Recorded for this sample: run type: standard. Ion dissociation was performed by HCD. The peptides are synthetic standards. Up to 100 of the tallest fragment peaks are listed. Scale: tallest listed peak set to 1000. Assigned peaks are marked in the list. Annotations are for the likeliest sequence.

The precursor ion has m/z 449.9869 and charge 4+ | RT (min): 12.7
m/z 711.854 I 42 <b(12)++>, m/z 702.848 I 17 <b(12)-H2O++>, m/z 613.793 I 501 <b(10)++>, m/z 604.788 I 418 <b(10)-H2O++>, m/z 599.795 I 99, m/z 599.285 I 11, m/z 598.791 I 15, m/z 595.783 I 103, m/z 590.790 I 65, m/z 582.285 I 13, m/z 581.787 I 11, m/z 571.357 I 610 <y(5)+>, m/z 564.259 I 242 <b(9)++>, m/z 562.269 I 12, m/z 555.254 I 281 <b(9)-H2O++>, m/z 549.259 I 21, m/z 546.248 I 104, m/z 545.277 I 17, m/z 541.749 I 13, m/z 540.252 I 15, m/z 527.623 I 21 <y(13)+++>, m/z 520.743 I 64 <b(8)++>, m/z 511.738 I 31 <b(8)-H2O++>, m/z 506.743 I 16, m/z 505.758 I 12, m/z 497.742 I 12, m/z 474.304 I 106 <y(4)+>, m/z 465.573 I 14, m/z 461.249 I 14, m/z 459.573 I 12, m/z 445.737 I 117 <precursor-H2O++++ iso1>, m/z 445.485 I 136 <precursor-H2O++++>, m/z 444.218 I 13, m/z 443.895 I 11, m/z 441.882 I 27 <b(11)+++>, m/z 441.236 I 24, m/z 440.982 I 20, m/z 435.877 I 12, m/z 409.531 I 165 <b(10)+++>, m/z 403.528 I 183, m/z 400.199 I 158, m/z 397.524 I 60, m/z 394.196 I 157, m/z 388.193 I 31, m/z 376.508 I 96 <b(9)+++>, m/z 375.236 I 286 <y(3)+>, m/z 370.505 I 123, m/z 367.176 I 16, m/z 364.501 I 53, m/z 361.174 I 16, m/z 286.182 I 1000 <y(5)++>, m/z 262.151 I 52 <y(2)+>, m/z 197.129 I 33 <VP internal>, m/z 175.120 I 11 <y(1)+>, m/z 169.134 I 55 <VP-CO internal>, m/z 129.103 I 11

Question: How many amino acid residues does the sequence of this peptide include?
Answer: 15 residues.

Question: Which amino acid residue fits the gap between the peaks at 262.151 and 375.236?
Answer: The step is 113.085; leucine or isoleucine (L/I) has residue mass 113.084 and matches it.

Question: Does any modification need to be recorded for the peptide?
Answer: Negative.

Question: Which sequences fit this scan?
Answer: ESHQHRQHSVPVISR (confident)